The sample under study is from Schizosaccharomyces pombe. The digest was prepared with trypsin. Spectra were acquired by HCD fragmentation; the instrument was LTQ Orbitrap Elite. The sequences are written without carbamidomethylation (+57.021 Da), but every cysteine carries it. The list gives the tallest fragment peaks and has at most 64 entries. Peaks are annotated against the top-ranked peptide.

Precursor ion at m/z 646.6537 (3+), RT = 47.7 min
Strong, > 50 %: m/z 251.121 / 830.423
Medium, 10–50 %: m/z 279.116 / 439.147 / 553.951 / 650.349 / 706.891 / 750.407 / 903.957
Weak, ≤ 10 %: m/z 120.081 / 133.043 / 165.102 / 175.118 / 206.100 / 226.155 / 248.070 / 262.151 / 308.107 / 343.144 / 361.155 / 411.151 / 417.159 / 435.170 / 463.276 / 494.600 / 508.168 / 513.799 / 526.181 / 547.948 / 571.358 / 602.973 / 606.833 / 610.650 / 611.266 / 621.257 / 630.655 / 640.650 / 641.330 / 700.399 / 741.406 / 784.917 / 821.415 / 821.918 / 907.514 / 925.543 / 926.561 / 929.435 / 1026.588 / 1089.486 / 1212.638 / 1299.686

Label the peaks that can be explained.
120.081 = Imm-F; 133.043 = Imm-C(cam); 175.118 = y1; 226.155 = PK internal; 248.070 = CS internal; 251.121 = a2; 262.151 = y2; 279.116 = b2; 308.107 = FC internal; 343.144 = CSI-18 internal; 361.155 = CSI internal; 411.151 = a3; 439.147 = b3; 463.276 = y8^2; 508.168 = b4-18; 513.799 = y9^2; 526.181 = b4; 553.951 = y15^3; 571.358 = y5; 602.973 = y16^3; 606.833 = y11^2; 611.266 = b11-17^2; 621.257 = b5-18; 640.650 = precursor-18^3; 650.349 = y12^2; 700.399 = y6; 706.891 = y13^2; 741.406 = y14-18^2; 750.407 = y14^2; 821.415 = y15-18^2; 821.918 = y15-18^2 iso1; 830.423 = y15^2; 903.957 = y16^2; 925.543 = y8; 1026.588 = y9; 1299.686 = y12

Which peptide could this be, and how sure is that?
MFCSISGETPKEPVISR, secure